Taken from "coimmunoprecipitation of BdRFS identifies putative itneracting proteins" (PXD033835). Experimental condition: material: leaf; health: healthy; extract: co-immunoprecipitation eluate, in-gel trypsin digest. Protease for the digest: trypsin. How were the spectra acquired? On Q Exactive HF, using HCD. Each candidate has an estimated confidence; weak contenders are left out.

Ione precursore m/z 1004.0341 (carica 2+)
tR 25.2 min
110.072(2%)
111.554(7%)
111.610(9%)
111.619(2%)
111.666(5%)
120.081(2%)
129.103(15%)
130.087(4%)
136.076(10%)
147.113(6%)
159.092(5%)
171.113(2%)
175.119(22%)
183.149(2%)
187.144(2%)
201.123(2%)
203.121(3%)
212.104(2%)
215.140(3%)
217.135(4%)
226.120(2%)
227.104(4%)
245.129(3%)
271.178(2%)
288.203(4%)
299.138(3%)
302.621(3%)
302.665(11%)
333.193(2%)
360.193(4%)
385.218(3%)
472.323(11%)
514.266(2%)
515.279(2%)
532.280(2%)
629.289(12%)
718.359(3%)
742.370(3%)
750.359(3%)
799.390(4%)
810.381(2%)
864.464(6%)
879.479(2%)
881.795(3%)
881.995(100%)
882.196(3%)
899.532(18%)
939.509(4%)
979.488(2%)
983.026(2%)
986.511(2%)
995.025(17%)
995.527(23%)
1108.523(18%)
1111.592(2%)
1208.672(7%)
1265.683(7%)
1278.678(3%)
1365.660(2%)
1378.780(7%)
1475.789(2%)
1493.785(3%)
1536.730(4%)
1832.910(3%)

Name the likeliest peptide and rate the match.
{"EDIRDLGPPDQVAEALIR": "99%"}

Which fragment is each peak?
881.995	y16++
995.527	p-NH3++
175.119	y1+
1108.523	b10+
899.532	y8+
995.025	p-H2O++
629.289	b5+
472.323	y4+
1378.780	y13+
1265.683	y12+
1208.672	y11+
799.390	b7+
288.203	y2+
939.509	y17++
1493.785	y14+
742.370	b6+
1832.910	b17+
385.218	int(DIR)
514.266	b4+
1475.789	y14-H2O+
171.113	int(LG)
271.178	y2-NH3+
1111.592	y10+

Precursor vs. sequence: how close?
We calculate m/z 1004.0289, so the error is +5.2 ppm.

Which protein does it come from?
PsbP C-terminal domain-containing protein (LOC100840391, A0A0Q3SFS4), residues 193 to 210.

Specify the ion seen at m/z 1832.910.
Peak at m/z 1832.910, assigned b17+: the first 17 residues (EDIRDLGPPDQVAEALI), charge 1+.